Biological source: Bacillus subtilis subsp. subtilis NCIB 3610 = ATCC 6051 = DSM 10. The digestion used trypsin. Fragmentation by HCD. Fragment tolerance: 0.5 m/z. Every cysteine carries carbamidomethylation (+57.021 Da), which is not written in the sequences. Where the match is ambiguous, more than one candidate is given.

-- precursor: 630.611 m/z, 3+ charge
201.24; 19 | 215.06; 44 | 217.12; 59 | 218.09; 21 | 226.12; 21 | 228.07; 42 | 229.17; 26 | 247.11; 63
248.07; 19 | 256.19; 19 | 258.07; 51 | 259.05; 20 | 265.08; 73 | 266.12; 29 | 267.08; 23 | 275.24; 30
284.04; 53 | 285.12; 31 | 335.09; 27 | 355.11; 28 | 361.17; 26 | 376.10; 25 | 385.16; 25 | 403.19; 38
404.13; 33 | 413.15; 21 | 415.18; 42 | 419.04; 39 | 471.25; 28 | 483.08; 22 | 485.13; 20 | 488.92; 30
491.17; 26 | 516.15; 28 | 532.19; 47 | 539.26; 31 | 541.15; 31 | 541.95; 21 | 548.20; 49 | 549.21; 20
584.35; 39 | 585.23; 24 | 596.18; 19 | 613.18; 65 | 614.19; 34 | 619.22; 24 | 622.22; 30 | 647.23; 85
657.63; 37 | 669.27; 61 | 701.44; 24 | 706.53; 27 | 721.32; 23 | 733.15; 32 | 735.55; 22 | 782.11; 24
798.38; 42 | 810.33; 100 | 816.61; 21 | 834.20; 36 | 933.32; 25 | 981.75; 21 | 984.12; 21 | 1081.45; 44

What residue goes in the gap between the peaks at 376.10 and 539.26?
Between the peaks lies a gap of 163.16, matching tyrosine (Y), for which the residue mass is 163.06.

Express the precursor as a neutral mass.
M = (m/z − 1.00728) × 3 = 1888.811 Da.

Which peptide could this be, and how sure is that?
1. EYEGPFGEFTGHYSGGR (confidence 99%)

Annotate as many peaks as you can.
376.10: y4+ | 539.26: y5+ | 733.15: y7+ | 834.20: y8+ | 491.17: y9++ | 584.35: y11++ | 657.63: y12++ | 706.53: y13++ | 265.08: a2+